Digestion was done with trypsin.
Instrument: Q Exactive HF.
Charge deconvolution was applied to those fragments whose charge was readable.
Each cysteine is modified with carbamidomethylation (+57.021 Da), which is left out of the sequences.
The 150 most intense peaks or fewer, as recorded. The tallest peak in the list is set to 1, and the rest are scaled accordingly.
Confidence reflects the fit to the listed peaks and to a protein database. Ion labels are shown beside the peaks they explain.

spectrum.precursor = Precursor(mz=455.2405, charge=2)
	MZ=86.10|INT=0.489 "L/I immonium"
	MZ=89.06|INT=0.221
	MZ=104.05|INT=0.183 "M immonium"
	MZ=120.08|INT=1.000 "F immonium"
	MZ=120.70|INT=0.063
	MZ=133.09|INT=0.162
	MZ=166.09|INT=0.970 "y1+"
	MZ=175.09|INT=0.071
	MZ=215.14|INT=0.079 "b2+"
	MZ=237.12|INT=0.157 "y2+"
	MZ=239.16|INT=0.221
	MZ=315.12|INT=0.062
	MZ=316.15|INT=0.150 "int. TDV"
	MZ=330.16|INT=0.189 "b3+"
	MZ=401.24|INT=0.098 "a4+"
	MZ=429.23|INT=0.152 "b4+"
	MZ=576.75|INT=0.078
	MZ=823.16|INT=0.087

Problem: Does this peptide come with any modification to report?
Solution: No modification to report.

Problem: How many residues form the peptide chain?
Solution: Peptide length = 8 residues.

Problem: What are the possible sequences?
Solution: ITDVIMAF [99%]

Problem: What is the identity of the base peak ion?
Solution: What appears at m/z 120.08 is F immonium, namely the immonium ion of phenylalanine.

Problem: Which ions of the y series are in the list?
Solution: y1 and y2.

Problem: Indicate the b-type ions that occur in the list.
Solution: b2, b3 and b4.

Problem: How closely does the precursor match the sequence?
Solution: The calculated m/z equals 455.2411; accordingly, the error equals -1.4 ppm.